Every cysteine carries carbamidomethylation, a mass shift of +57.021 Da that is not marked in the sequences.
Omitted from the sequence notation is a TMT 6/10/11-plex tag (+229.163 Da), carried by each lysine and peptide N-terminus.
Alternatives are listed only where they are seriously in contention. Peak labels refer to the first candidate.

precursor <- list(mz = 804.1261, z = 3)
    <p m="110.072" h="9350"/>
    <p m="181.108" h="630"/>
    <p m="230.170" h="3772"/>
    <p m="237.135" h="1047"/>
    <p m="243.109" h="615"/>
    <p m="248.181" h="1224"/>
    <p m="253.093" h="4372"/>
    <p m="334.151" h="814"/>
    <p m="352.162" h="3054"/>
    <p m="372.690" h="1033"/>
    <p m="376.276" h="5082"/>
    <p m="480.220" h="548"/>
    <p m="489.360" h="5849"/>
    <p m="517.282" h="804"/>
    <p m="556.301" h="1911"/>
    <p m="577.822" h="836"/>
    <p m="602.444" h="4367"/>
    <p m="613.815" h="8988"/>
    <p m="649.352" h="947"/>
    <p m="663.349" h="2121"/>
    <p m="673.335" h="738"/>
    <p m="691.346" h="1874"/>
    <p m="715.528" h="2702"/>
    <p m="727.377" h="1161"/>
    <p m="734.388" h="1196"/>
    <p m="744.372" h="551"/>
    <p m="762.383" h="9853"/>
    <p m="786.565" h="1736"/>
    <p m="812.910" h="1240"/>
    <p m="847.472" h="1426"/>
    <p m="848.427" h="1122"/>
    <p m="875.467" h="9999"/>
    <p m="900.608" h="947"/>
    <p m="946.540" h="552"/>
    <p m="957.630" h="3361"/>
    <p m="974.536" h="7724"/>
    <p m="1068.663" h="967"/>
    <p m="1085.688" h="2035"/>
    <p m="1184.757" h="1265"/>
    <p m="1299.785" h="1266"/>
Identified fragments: 376.276 (y1), 489.360 (y2), 602.444 (y3), 715.528 (y4), 786.565 (y5), 900.608 (y6), 957.630 (y7), 1085.688 (y8), 1184.757 (y9), 1299.785 (y10), 517.282 (b3), 691.346 (b5), 762.383 (b6), 875.467 (b7), 974.536 (b8), 556.301 (b9^2), 613.815 (b10^2), 663.349 (b11^2), 727.377 (b12^2), 812.910 (b14^2), 848.427 (b15^2), 1068.663 (y8-NH3), 673.335 (b5-H2O), 744.372 (b6-H2O), 734.388 (a6), 847.472 (a7), 946.540 (a8), 237.135 (int VH), 243.109 (int GNA), 253.093 (int HD), 352.162 (int VHD), 480.220 (int HDVQ), 110.072 (imm H), 230.170 (cleaved tag)
Peptide call: GTESSAIVHDVQGNALILK
Conf.: 99%
Formula: C100[13C]8H182N26[15N]2O33
Cleavages seen: 15 of 18
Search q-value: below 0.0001
Source protein: Uncharacterized protein (Synpcc7942_1434, Q31NA5)
Organism: Synechococcus elongatus

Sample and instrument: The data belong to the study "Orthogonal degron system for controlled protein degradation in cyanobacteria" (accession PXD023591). Source species: Synechococcus elongatus PCC 7942 = FACHB-805. Conditions of this sample: strain: PCC 7942; method: TMT labelling, nanoLC-MS/MS Q Exactive HF-X, HCD DDA; mixed conditions: uninduced, 2 h induced, 4 h induced degron system (3 replicates each). The digestion used trypsin.